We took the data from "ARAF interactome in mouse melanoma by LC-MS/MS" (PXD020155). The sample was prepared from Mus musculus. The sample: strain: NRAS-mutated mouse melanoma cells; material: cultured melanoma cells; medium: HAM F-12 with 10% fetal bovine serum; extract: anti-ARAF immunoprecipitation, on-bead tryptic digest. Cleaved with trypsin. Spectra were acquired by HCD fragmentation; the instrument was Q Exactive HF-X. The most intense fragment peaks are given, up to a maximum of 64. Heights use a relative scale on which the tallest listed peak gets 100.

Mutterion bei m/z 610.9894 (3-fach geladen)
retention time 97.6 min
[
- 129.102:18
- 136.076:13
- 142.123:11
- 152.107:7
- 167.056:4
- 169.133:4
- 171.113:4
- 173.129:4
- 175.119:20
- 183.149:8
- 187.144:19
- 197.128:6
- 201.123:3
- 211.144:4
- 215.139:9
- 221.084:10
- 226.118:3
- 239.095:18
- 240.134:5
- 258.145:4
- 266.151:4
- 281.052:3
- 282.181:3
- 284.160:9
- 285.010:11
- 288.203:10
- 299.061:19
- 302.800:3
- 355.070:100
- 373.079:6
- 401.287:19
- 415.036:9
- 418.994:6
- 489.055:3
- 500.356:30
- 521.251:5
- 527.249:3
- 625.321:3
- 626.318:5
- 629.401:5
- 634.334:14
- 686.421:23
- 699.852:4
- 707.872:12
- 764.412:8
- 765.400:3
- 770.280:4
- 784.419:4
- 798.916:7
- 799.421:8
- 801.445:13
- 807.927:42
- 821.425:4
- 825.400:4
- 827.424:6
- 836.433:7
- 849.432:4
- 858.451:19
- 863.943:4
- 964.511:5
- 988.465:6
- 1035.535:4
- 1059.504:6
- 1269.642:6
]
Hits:
  LTSLFPIAYDGEVLLR plus an aluminium ion in place of three protons (+23.958 Da), site not determined (prob. 0.90)
From protein: E3 ubiquitin-protein ligase MYCBP2 (Mycbp2, Q7TPH6)
Species: Mus musculus
Neutral mass: 1829.946 Da
Matched peaks: 136.076 Imm-Y; 175.119 y1; 187.144 a2; 197.128 b2-H2O; 215.139 b2; 282.181 internal-PIA; 284.160 b3-H2O; 288.203 y2; 401.287 y3; 500.356 y4; 521.251 y9-H2O^2; 626.318 y11-H2O^2; 629.401 y5; 686.421 y6; 699.852 y12-H2O^2; 765.400 y13^2; 825.400 y7; 988.465 y8; 1059.504 y9; 1269.642 y11